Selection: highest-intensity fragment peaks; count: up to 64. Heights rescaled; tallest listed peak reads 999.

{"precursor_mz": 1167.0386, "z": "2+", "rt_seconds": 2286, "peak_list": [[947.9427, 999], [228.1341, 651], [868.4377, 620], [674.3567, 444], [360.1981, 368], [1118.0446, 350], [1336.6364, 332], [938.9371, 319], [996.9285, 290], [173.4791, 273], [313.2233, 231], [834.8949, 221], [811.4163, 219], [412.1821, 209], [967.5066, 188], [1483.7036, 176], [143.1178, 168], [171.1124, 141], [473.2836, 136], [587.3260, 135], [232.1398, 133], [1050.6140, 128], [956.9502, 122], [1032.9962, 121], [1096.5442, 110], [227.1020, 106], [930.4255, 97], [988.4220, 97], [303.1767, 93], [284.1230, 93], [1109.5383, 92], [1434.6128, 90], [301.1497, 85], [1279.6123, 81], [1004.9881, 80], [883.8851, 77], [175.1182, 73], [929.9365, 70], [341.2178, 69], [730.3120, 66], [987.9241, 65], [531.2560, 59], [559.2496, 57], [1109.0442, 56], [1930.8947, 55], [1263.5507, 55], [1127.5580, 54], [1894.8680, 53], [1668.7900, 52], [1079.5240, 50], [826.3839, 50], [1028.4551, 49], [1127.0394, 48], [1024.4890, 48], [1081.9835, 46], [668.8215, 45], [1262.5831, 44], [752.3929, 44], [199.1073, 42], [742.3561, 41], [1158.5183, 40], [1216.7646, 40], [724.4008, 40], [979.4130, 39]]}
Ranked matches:
1. AVGLPEGQFGNS[Phospho]EVGHSNIGAGR - near certain
Mods: phosphorylation on S12 | Monoisotopic mass: 2332.0597 Da | Precursor mass error: +1.2 ppm | Bonds covered: 18 of 22 | Protein's organism: Alicyclobacillus acidoterrestris | Neutral mass: 2332.063 Da | Termini: one end was not made by the enzyme | Residues the ladder does not order: A1-V2, P5-E6, G7-Q8, G10-N11
Annotation:
y(1): 175.1182
y(2): 232.1398
y(3): 303.1767
y(4): 360.1981
y(5): 473.2836
y(6): 587.3260
y(7): 674.3567
y(8): 811.4163
y(9): 868.4377
y(10): 967.5066
y(11): 1096.5442
y(12): 1263.5507
y(14): 1434.6128
y(17)++: 883.8851
y(19)++: 996.9285
y(21)++: 1081.9835
b(2): 171.1124
b(3): 228.1341
b(4): 341.2178
b(8): 752.3929
y(11)-NH3: 1079.5240
y(13)-H3PO4: 1279.6123
y(14)-H3PO4: 1336.6364
y(14)-H3PO4++: 668.8215
y(15)-H3PO4: 1483.7036
y(15)-H3PO4++: 742.3561
y(17)-H3PO4: 1668.7900
y(17)-H3PO4++: 834.8949
y(19)-H3PO4: 1894.8680
y(19)-H3PO4++: 947.9427
y(19)-H2O++: 987.9241
y(19)-NH3++: 988.4220
y(21)-H3PO4++: 1032.9962
a(2): 143.1178
a(4): 313.2233
a(8): 724.4008
precursor-H3PO4++: 1118.0446
precursor-NH3++: 1158.5183
internal PE-CO: 199.1073
internal PE: 227.1020
internal PEG: 284.1230
internal PEGQ: 412.1821
internal PEGQF: 559.2496

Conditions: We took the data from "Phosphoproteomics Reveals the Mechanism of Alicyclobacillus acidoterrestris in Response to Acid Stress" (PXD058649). The biological material was derived from Alicyclobacillus acidoterrestris. Sample conditions: material: cells; medium: AAM medium. The digest was prepared with trypsin. How were the spectra acquired? On Q Exactive HF, using HCD.